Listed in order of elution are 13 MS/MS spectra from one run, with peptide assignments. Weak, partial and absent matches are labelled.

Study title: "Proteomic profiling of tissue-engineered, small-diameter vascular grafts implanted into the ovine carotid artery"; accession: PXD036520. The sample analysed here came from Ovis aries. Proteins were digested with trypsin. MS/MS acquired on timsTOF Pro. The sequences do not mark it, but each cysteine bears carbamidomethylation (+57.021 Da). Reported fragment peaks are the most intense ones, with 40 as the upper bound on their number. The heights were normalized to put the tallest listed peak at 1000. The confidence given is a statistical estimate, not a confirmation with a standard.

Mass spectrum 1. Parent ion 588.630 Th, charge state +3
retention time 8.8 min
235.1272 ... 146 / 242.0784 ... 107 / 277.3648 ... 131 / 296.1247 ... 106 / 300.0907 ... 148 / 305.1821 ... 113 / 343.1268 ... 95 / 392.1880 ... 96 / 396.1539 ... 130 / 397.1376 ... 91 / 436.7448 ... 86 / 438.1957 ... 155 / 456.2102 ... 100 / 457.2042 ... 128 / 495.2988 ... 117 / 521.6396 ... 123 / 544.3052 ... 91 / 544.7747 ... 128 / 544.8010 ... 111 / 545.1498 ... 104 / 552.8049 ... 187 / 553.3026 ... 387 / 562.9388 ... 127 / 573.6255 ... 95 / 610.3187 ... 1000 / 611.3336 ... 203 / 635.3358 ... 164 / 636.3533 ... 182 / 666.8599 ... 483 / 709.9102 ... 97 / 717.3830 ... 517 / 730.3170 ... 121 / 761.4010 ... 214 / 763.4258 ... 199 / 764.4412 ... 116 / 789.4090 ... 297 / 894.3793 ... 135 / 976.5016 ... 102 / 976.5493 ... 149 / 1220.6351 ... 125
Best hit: ADGSTIN(deam)QNVKTTQASK, good
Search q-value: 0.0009
Peak annotations: y3 305.1821 | N(deam)QNV internal 457.2042 | y10++ 552.8049 | y11++ 610.3187 | y6 635.3358 | y12++ 666.8599 | y13++ 717.3830 | y7 763.4258 | y15++ 789.4090 | y9 976.5493

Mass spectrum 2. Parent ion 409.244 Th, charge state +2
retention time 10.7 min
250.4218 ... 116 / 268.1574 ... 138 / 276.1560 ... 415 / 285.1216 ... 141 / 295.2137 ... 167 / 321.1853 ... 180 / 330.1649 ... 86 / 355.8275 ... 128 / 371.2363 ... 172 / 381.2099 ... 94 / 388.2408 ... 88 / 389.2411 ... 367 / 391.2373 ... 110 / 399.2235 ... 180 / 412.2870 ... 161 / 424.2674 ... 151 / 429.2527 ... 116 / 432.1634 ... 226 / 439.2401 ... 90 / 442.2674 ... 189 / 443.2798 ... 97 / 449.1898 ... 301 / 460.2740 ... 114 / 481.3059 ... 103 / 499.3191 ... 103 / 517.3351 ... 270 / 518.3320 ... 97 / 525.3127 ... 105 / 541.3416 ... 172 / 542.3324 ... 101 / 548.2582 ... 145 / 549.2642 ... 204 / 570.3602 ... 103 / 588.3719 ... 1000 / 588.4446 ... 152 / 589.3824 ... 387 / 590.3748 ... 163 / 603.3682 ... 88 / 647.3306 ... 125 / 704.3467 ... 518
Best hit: (carb)-SVAKLEK, good
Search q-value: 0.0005
Peak annotations: y2 276.1560 | y3 389.2411 | b4 429.2527 | AKLE internal 442.2674 | y4-H2O 499.3191 | y4 517.3351 | b5 542.3324 | y5-H2O 570.3602 | y5 588.3719

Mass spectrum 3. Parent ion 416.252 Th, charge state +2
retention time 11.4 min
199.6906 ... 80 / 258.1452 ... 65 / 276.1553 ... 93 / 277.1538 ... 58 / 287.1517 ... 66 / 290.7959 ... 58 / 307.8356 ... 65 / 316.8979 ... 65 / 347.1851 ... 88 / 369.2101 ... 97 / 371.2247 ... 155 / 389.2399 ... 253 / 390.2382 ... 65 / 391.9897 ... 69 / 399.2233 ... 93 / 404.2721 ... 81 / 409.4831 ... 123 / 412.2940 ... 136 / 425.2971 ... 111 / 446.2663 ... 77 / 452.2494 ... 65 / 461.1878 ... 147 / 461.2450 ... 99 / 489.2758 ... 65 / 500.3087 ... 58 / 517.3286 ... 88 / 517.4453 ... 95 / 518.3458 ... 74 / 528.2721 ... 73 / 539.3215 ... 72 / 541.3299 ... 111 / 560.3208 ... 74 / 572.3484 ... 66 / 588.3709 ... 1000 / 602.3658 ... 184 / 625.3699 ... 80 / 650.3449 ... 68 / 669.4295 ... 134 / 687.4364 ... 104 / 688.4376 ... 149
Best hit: (carb)-TVAKLEK, good
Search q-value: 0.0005
Peak annotations: y2-H2O 258.1452 | y2 276.1553 | y3-H2O 371.2247 | y3 389.2399 | VAKL internal 412.2940 | y4-NH3 500.3087 | y4 517.3286 | b5-NH3 539.3215 | y5 588.3709 | y6-H2O 669.4295 | y6 687.4364

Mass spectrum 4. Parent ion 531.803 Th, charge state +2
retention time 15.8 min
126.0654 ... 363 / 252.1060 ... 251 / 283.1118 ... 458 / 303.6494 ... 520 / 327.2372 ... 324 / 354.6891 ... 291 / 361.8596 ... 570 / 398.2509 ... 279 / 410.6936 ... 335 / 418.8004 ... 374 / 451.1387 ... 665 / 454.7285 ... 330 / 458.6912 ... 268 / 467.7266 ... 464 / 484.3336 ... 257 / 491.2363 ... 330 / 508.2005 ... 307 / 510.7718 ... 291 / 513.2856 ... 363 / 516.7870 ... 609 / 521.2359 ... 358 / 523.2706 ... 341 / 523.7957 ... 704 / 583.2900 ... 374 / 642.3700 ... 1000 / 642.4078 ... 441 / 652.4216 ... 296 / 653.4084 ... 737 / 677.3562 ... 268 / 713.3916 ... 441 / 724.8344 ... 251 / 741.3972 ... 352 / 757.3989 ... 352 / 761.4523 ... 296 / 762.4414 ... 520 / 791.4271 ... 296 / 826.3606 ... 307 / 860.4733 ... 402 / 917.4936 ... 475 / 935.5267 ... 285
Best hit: unassigned

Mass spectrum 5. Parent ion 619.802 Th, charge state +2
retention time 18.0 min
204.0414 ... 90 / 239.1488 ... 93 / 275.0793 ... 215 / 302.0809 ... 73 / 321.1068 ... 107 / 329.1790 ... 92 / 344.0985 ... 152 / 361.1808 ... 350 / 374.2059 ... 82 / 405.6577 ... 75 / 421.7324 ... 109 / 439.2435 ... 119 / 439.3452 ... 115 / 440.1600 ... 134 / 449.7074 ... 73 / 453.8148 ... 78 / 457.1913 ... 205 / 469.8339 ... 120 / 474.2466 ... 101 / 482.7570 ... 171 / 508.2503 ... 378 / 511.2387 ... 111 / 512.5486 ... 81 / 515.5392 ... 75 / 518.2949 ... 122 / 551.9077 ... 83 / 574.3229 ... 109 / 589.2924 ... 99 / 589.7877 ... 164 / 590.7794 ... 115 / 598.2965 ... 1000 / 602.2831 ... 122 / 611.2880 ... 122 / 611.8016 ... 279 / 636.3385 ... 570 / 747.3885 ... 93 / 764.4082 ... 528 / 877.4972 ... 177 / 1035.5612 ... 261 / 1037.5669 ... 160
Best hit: (carb)-CASIQKFGER, fair; or (carb)-CASLQKFGER, speculative
The I/L forms fit the peaks equally well.
Peak annotations, taking the likeliest candidate: b1 204.0414 | b2 275.0793 | SIQ internal 329.1790 | b3-H2O 344.0985 | y3 361.1808 | y7++ 439.2435 | b4-H2O 457.1913 | y8-NH3++ 474.2466 | y8++ 482.7570 | y4 508.2503 | precursor-NH3++ 611.2880 | y5 636.3385 | y6-NH3 747.3885 | y6 764.4082 | y7 877.4972 | y9 1035.5612

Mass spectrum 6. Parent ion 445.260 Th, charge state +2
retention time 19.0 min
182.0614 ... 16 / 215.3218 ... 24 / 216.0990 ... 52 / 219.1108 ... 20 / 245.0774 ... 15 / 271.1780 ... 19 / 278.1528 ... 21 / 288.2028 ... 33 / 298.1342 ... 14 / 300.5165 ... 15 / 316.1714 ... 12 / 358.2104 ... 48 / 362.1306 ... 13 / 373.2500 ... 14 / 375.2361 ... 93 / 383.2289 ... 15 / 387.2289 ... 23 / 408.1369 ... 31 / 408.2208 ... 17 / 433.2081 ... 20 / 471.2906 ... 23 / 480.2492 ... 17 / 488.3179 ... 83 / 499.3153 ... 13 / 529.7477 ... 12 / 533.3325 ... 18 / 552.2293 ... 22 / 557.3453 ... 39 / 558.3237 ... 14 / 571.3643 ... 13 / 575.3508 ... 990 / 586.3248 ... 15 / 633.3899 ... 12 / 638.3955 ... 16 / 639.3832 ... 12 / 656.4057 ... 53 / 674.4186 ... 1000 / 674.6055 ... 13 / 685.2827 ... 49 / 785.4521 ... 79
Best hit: SQVSLSLR, firm
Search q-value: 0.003
Peak annotations: b2 216.0990 | y2-NH3 271.1780 | y2 288.2028 | y3-NH3 358.2104 | y3 375.2361 | y4-NH3 471.2906 | y4 488.3179 | y5-H2O 557.3453 | y5-NH3 558.3237 | y5 575.3508 | y6-H2O 656.4057 | y6 674.4186 | y7-NH3 785.4521

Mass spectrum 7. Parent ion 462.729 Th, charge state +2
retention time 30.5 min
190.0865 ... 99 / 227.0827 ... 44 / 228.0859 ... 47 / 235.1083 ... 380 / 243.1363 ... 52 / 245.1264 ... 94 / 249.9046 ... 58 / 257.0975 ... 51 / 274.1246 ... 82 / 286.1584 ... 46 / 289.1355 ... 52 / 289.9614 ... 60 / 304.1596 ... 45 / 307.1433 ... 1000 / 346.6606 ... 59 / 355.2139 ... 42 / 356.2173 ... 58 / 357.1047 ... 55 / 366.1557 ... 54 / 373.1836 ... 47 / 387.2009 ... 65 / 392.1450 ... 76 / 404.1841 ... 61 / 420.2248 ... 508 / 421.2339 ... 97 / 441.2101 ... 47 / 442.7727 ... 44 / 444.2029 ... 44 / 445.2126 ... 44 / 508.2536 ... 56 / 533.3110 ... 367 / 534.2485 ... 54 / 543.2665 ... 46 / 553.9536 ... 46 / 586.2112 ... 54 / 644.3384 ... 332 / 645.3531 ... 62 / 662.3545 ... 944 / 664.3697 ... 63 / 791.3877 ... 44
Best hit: DFELLCK, good
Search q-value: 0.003 | Cleavage: one end was not made by the enzyme
Peak annotations: a2 235.1083 | y2 307.1433 | ELL internal 356.2173 | b3 392.1450 | y3 420.2248 | y4 533.3110 | y5-H2O 644.3384 | y5 662.3545

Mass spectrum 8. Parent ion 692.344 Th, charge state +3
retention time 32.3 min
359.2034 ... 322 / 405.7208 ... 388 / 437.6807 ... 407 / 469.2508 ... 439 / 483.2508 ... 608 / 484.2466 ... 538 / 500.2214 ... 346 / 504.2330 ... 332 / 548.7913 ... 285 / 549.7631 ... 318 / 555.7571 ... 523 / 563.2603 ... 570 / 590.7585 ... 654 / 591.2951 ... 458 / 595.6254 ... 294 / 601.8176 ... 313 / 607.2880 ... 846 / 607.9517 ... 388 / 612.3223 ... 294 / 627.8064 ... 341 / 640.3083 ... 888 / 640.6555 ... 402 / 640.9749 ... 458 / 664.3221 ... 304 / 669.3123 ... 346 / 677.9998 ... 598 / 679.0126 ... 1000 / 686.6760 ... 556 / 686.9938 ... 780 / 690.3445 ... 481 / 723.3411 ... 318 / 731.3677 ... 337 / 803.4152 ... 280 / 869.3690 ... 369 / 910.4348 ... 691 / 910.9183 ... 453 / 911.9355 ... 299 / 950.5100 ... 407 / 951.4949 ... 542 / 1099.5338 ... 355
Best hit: (carb)-LVMDKTPHCFLTDQGAAK, tentative
Peak annotations: b8++ 483.2508 | y10++ 555.7571 | b9++ 563.2603 | y16+++ 607.2880 | b5-H2O 612.3223 | y17+++ 640.3083 | precursor-NH3+++ 686.6760 | y7 690.3445 | y13++ 723.3411 | b6 731.3677 | y8 803.4152 | y16++ 910.4348 | y9 950.5100

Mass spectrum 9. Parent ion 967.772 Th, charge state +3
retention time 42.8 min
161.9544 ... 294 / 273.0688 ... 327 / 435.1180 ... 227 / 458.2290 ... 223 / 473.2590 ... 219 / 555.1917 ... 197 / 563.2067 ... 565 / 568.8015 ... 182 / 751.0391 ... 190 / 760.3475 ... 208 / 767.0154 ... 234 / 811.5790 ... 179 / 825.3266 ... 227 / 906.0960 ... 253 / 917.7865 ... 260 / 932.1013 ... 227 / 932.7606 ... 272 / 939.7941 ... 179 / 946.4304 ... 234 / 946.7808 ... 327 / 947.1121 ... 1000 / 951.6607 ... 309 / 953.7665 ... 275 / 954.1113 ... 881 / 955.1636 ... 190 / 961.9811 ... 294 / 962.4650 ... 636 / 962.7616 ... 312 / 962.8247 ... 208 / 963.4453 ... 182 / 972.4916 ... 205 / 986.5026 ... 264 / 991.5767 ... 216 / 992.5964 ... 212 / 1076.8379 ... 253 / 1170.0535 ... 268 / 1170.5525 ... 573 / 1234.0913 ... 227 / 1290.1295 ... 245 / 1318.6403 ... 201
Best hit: none found

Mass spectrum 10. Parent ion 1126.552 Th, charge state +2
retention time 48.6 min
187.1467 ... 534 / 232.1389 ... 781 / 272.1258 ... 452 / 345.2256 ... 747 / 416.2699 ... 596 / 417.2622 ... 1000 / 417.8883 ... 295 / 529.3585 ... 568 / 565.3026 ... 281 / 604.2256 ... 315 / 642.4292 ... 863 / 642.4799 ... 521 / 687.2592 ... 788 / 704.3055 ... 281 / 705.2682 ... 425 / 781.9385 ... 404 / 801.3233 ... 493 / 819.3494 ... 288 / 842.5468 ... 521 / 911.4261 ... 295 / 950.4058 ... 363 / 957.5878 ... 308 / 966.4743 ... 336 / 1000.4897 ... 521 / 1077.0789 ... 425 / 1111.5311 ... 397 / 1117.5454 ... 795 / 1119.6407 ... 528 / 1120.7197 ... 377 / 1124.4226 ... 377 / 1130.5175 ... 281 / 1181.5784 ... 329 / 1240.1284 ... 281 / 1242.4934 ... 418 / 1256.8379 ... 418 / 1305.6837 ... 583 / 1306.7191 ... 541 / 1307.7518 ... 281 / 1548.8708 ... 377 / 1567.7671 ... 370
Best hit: STN(deam)GDQTIEGEYNTVLLAIGR, good; or STNGDQ(deam)TIEGEYNTVLLAIGR, speculative
The doubt is over which residue is modified.
Peak annotations, taking the likeliest candidate: y2 232.1389 | y3 345.2256 | y4 416.2699 | b6 604.2256 | y6 642.4292 | b7-H2O 687.2592 | b7 705.2682 | b8-NH3 801.3233 | y8 842.5468 | y18-NH3++ 966.4743 | precursor-H2O++ 1117.5454 | y10 1119.6407

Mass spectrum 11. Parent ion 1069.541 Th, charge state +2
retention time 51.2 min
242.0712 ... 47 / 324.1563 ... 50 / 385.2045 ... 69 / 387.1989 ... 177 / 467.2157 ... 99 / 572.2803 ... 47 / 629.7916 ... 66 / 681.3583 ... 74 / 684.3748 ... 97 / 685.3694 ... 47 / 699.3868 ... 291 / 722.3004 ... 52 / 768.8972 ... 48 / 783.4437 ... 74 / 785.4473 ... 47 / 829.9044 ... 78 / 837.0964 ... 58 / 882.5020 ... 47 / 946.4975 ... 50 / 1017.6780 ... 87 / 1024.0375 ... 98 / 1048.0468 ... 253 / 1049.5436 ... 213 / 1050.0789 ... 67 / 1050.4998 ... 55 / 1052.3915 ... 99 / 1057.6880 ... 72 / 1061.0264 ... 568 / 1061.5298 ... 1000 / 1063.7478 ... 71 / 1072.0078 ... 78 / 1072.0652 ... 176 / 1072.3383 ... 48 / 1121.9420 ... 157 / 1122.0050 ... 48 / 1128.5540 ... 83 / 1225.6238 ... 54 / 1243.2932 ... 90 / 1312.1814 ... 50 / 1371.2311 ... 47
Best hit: (carb)-LVEWIVVQCGPDVGRPDR, tentative
Peak annotations: b3 385.2045 | y3 387.1989 | b5 684.3748 | y6 699.3868 | b6 783.4437 | b7 882.5020 | precursor-NH3++ 1061.0264 | precursor-NH3++ iso1 1061.5298

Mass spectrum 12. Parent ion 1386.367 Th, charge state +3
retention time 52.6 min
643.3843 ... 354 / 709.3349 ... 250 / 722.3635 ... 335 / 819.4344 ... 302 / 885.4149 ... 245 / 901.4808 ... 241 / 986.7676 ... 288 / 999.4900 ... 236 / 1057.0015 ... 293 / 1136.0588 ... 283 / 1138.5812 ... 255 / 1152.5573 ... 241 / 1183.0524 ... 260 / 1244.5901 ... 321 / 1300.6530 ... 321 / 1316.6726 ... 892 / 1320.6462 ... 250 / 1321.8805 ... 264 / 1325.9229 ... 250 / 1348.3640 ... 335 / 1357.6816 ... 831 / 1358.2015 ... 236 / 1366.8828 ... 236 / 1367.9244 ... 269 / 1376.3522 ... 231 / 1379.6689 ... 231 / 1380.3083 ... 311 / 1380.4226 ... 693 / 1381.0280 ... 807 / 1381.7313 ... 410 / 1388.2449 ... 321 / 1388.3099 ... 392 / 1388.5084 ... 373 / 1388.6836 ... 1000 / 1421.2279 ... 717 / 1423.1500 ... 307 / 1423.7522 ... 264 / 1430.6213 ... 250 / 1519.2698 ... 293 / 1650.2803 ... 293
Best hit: none found

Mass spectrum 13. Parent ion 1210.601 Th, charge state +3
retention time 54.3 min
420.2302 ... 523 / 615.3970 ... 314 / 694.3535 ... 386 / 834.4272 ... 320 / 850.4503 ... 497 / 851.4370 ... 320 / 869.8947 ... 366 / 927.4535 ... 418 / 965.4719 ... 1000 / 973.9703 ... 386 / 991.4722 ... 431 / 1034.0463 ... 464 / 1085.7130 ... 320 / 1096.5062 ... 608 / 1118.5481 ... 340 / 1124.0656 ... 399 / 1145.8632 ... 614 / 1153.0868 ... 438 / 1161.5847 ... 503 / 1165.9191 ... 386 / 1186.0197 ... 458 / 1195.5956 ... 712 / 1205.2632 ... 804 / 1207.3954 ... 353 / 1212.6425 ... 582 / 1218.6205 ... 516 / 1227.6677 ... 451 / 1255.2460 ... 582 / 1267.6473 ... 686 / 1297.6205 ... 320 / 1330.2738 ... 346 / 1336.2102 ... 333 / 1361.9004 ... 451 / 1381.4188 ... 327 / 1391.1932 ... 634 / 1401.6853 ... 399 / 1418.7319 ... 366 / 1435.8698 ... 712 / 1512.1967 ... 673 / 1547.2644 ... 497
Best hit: KQCDQFVTEYEPVLIEILVEVMDPSFVCLK as its M+1 isotope, speculative; or KQ(deam)CDQFVTEYEPVLIEILVEVMDPSFVCLK, speculative; or KQCDQ(deam)FVTEYEPVLIEILVEVMDPSFVCLK, speculative
Peak annotations, taking the likeliest candidate: y3 420.2302 | y7 850.4503 | y8 965.4719 | y9 1096.5062 | b19++ 1153.0868 | y10 1195.5956 | b26-NH3++ 1547.2644